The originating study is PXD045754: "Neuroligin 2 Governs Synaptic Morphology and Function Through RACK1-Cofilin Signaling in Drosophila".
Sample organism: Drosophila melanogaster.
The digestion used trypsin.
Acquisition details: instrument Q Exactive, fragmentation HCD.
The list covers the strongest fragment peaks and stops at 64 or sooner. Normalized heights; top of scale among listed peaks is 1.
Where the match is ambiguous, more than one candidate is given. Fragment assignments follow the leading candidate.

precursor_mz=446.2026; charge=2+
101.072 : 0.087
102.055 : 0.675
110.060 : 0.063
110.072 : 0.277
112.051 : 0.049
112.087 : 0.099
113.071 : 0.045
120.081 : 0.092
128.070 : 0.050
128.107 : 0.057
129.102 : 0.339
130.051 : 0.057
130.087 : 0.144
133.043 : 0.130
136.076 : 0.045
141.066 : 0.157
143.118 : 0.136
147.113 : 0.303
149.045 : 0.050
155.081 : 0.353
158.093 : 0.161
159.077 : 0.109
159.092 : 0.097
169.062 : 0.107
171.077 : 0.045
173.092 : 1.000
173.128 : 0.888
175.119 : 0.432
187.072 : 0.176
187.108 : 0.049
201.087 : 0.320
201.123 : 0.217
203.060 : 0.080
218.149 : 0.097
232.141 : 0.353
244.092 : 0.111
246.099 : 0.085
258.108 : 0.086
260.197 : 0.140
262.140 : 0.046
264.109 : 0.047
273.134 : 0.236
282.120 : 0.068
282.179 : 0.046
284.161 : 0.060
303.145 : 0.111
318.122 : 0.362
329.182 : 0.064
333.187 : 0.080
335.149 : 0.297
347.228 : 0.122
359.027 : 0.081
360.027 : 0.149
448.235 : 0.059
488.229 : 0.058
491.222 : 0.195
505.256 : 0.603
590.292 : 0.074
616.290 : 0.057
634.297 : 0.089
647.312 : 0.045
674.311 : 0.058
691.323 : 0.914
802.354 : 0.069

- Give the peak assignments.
  175.119 → y1
335.149 → y2
448.235 → y3
505.256 → y4
634.297 → y5
691.323 → y6
201.087 → b2
258.108 → b3
158.093 → y1-NH3
318.122 → y2-NH3
488.229 → y4-NH3
616.290 → y5-H2O
802.354 → y7-H2O
173.092 → a2
244.092 → internal-GEG
102.055 → immonium E
112.087 → immonium R-NH3
133.043 → immonium C(cam)

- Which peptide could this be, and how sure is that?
  AEGEGIC(cam)R (secure)